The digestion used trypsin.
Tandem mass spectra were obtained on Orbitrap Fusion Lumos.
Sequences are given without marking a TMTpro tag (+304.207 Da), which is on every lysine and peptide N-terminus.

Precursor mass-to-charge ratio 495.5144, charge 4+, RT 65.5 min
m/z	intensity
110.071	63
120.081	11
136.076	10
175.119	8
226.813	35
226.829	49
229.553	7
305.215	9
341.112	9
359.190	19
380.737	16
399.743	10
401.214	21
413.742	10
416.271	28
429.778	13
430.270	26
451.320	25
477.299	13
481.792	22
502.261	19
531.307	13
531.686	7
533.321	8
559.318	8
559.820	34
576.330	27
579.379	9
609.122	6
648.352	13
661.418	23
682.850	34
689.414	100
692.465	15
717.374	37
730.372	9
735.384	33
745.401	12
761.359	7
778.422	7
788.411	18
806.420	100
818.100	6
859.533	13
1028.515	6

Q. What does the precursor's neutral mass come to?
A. 1978.028 Da, obtained as 4 × (m/z − 1.00728).

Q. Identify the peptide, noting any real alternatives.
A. RVEAVMAGMDITPER (99%)

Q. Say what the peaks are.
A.
- 175.119: y1 +R
- 401.214: y3 +PE
- 502.261: y4 +T
- 730.372: y6 +DI
- 689.414: b3 +RVE
- 380.737: b4^2 +A
- 859.533: b5 +V
- 430.270: b5^2
- 531.307: b7^2 +MA
- 559.820: b8^2 +G
- 682.850: b10^2 +MD
- 305.215: intact tag

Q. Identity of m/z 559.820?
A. That peak, m/z 559.820, is b8^2: the first 8 residues (RVEAVMAG), charge 2+.